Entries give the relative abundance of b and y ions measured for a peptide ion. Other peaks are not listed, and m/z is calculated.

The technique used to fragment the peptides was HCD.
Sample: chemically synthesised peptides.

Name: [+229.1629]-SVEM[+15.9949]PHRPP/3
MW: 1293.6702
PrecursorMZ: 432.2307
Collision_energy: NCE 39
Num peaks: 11
116.071 6 y(1)
213.123 31 y(2)
253.645 20 y(4)++
302.172 28 y(5)++
317.202 36 b(1)
369.224 33 y(3)
416.271 82 b(2)
506.283 47 y(4)
545.313 100 b(3)
603.336 50 y(5)
692.349 4 b(4)

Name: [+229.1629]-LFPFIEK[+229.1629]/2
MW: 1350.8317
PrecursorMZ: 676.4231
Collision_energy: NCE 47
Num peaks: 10
343.254 100 b(1)
376.276 36 y(1)
490.323 38 b(2)
505.318 28 y(2)
587.375 5 b(3)
618.402 17 y(3)
734.444 5 b(4)
765.471 8 y(4)
862.524 19 y(5)
1009.592 6 y(6)

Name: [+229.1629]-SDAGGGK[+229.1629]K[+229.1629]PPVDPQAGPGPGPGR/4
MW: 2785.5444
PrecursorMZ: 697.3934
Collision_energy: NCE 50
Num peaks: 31
165.100 1 y(3)++
175.119 16 y(1)
232.140 2 y(2)
242.137 3 y(5)++
317.202 10 b(1)
319.174 2 y(7)++
329.193 11 y(3)
383.204 2 y(9)++
386.215 8 y(4)
432.229 46 b(2)
463.620 12 b(8)+++
483.267 23 y(5)
495.971 6 b(9)+++
503.266 9 b(3)
516.298 11 b(7)++
540.289 20 y(6)
560.288 8 b(4)
599.687 15 b(12)+++
617.309 6 b(5)
637.342 21 y(7)
674.331 8 b(6)
694.363 24 y(8)
694.927 6 b(8)++
765.400 25 y(9)
899.027 3 b(12)++
990.512 100 y(11)
1031.589 7 b(7)
1075.612 6 b(16)++
1105.538 2 y(12)
1301.660 1 y(14)
1398.712 2 y(15)

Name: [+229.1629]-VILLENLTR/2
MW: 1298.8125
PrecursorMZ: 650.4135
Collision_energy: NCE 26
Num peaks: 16
175.119 51 y(1)
276.167 5 y(2)
329.239 85 b(1)
389.251 6 y(3)
442.323 38 b(2)
503.294 56 y(4)
555.407 28 b(3)
632.336 23 y(5)
668.491 25 b(4)
745.420 27 y(6)
797.533 58 b(5)
858.504 46 y(7)
911.576 26 b(6)
971.588 100 y(8)
1024.660 20 b(7)
1125.708 29 b(8)

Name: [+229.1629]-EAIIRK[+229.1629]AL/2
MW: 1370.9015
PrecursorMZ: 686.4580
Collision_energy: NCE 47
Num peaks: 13
358.753 2 y(4)++
359.213 85 b(1)
406.763 3 b(5)++
415.295 5 y(5)++
430.250 100 b(2)
507.355 6 y(7)++
543.334 99 b(3)
560.397 26 y(3)
585.392 3 b(6)++
656.418 35 b(4)
716.498 6 y(4)
812.519 25 b(5)
1013.703 11 y(7)

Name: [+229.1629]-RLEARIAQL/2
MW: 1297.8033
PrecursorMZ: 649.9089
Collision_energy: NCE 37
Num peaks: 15
132.102 8 y(1)
260.160 18 y(2)
331.198 7 y(3)
350.221 2 b(4)++
386.271 60 b(1)
428.272 67 b(5)++
484.814 14 b(6)++
520.332 64 b(7)++
584.362 66 b(8)++
628.398 73 b(3)
671.420 100 y(6)
699.435 7 b(4)
800.462 25 y(7)
913.547 49 y(8)
968.620 3 b(6)

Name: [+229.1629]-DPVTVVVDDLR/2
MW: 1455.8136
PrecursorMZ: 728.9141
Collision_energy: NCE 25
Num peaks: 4
288.203 100 y(2)
345.197 50 b(1)
403.230 17 y(3)
1169.625 33 b(9)

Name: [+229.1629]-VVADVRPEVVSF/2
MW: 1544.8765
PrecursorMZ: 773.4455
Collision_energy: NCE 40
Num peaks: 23
166.086 9 y(1)
253.118 13 y(2)
329.239 57 b(1)
352.187 1 y(3)
428.307 27 b(2)
435.274 10 b(6)++
483.800 2 b(7)++
499.344 17 b(3)
524.277 3 y(9)++
548.322 16 b(8)++
597.856 5 b(9)++
614.371 100 b(4)
647.390 3 b(10)++
677.350 5 y(6)
690.906 2 b(11)++
713.440 12 b(5)
833.452 4 y(7)
869.541 1 b(6)
932.520 91 y(8)
1047.547 2 y(9)
1095.636 2 b(8)
1118.584 4 y(10)
1217.652 10 y(11)

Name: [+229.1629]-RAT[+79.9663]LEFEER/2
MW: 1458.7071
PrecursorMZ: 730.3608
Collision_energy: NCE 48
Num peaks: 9
175.119 100 y(1)
304.162 65 y(2)
355.161 4 y(5)++
386.271 29 b(1)
433.204 4 y(3)
457.308 4 b(2)
580.273 17 y(4)
709.315 4 y(5)
822.399 5 y(6)

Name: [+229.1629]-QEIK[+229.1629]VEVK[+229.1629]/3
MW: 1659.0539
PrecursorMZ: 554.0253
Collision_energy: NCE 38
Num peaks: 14
358.229 75 b(1)
376.276 75 y(1)
475.344 75 y(2)
479.310 75 b(4)++
487.271 75 b(2)
528.845 50 b(5)++
530.860 50 y(5)++
587.402 75 y(6)++
593.366 100 b(6)++
600.355 25 b(3)
604.387 50 y(3)
642.900 50 b(7)++
651.924 75 y(7)++
703.455 50 y(4)

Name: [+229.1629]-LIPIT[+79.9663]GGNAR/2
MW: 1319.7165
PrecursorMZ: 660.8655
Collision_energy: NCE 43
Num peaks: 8
175.119 19 y(1)
246.156 4 y(2)
343.254 100 b(1)
360.199 1 y(3)
456.338 53 b(2)
474.242 13 y(5)
553.391 2 b(3)
666.475 3 b(4)

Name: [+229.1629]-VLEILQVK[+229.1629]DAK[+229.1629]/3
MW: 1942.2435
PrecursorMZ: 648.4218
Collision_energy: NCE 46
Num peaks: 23
329.239 62 b(1)
376.276 21 y(1)
442.323 33 b(2)
447.313 66 y(2)
460.302 3 y(4)++
509.837 4 y(5)++
562.340 23 y(3)
571.365 100 b(3)
573.866 5 y(6)++
630.408 7 y(7)++
684.449 43 b(4)
686.950 3 y(8)++
691.463 1 b(8)++
748.976 6 b(9)++
751.471 3 y(9)++
797.533 24 b(5)
808.013 4 y(10)++
919.598 9 y(4)
925.592 19 b(6)
1018.666 6 y(5)
1024.660 5 b(7)
1146.725 3 y(6)
1259.809 3 y(7)

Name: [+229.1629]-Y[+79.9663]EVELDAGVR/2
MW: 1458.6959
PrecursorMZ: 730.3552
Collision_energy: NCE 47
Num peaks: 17
175.119 60 y(1)
274.187 6 y(2)
331.209 9 y(3)
402.246 100 y(4)
473.200 21 b(1)
517.273 5 y(5)
602.242 35 b(2)
630.357 8 y(6)
701.311 20 b(3)
759.400 3 y(7)
830.353 25 b(4)
858.468 4 y(8)
943.438 3 b(5)
987.511 2 y(9)
1058.464 9 b(6)
1129.502 1 b(7)
1186.523 1 b(8)

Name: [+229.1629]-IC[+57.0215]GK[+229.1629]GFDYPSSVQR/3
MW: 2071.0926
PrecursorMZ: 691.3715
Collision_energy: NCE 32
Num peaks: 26
175.119 18 y(1)
303.178 2 y(2)
343.254 10 b(1)
402.246 1 y(3)
459.286 4 b(4)++
487.797 3 b(5)++
489.278 1 y(4)
503.285 3 b(2)
561.331 4 b(6)++
576.310 2 y(5)
618.844 100 b(7)++
673.363 13 y(6)
700.376 21 b(8)++
748.902 2 b(9)++
756.904 2 y(11)++
785.415 5 y(12)++
792.418 5 b(10)++
835.934 12 b(11)++
836.426 69 y(7)
865.430 17 y(13)++
885.468 8 b(12)++
949.498 13 b(13)++
951.453 6 y(8)
1098.521 1 y(9)
1155.543 4 y(10)
1236.681 2 b(7)